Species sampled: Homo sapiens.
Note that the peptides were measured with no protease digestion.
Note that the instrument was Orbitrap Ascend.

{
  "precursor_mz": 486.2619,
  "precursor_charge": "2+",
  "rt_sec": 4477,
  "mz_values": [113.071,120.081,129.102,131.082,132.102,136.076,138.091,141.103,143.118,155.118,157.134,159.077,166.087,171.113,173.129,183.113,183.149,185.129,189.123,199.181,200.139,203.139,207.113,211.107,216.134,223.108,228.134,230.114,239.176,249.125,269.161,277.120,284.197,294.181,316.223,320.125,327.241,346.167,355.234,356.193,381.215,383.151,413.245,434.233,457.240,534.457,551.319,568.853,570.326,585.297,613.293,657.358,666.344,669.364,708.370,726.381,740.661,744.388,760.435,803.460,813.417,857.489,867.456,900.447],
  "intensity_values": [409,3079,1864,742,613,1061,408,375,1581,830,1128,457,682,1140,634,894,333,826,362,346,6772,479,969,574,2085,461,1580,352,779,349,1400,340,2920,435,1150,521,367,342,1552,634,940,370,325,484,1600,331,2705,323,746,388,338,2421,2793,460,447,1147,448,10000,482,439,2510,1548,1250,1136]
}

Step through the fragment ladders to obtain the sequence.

Precursor m/z = 486.2619, charge = 2+, neutral mass = 970.509 Da.

y series, reading in from the C-terminus, initial value water plus a proton (19.018):
y1 132.102: +113.084 = L/I
y2 269.161: +137.059 = H
y3 356.193: +87.032 = S
y4 457.240: +101.047 = T
y5 570.326: +113.086 = L/I
y6 657.358: +87.032 = S
y7 744.388: +87.030 = S
From the last y ion to the whole peptide (MH+): 227.13 = maybe A + R, or L/I + N, or Q + V; order not shown

Putting the steps together: [227.13 Da]SSLTSHL. This is not a full sequence. Read L as L or I.

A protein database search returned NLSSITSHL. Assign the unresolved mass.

The gap of 227.13 is NL, calculated 227.127.
Its calculated mass is 970.508 Da, and the precursor gives 970.509.

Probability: 0.99
Interpreted peaks:
- 132.102: y1
- 200.139: a2
- 211.107: b2-NH3
- 228.134: b2
- 269.161: y2
- 356.193: y3
- 457.240: y4
- 570.326: y5
- 657.358: y6
- 726.381: y7-H2O
- 744.388: y7
Likely co-fragmented peptide: ASFDGISKF, charge 2, m/z 486.25; its peaks: b2 159.077, y1 166.087, y2 294.181, y3 381.215, y5 551.319, y6 666.344, y7 813.417, y8 900.447